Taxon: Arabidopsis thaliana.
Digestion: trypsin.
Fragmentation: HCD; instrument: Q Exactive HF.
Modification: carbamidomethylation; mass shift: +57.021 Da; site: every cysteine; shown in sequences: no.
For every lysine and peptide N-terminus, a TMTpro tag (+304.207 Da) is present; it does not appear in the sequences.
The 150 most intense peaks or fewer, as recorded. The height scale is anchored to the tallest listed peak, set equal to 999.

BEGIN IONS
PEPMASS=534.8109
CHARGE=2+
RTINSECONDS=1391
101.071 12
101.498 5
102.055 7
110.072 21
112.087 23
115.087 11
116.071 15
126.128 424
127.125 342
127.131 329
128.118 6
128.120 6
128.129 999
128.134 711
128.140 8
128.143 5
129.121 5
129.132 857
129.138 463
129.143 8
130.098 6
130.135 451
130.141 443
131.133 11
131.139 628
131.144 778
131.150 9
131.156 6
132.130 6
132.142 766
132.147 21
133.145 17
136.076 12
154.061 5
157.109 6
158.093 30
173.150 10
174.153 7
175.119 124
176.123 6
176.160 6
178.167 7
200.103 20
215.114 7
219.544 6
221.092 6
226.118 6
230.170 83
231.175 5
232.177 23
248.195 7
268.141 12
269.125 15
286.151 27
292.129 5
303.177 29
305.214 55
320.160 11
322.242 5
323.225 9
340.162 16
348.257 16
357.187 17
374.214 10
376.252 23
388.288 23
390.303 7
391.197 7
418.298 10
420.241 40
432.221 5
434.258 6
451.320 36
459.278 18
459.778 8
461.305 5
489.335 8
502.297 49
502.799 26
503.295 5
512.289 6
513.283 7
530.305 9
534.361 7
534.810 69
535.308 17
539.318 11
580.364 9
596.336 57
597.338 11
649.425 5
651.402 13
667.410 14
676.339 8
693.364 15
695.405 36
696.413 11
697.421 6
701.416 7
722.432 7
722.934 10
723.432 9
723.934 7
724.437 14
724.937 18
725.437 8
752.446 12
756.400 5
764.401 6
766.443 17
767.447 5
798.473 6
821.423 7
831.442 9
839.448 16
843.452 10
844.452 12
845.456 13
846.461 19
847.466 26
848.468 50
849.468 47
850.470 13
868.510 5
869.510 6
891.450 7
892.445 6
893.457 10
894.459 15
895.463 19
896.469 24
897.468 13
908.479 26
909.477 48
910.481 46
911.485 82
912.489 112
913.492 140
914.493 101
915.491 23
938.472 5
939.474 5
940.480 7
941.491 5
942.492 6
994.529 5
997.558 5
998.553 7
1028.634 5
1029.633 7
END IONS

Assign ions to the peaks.
175.119: y1 +R
303.177: y2 +Q
374.214: y3 +A
530.305: y5 +GV
693.364: y6 +Y
376.252: b1 +A
539.318: b2 +Y
596.336: b3 +G
695.405: b4 +V
766.443: b5 +A
157.109: y1-18
158.093: y1-17
286.151: y2-17
357.187: y3-17
513.283: y5-17
676.339: y6-17
348.257: a1
667.410: a4
534.810: precursor^2
320.160: int YGV
391.197: int YGVA
101.071: imm. Q
112.087: imm. R-17
136.076: imm. Y
305.214: intact tag
126.128: tag reporter
127.125: tag reporter
127.131: tag reporter
128.129: tag reporter
128.134: tag reporter
128.140: tag reporter
129.132: tag reporter
129.138: tag reporter
129.143: tag reporter
130.135: tag reporter
130.141: tag reporter
131.133: tag reporter
131.139: tag reporter
131.144: tag reporter
131.150: tag reporter
132.142: tag reporter
132.147: tag reporter
133.145: tag reporter
176.123: y1 isotope
535.308: precursor^2 isotope
597.338: b3 isotope
696.413: b4 isotope
697.421: b4 2nd isotope
767.447: b5 isotope

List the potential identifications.
AYGVAQR
P(correct): 99%

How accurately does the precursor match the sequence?
The mass error is +2.3 ppm, as the calculated m/z is 534.8097.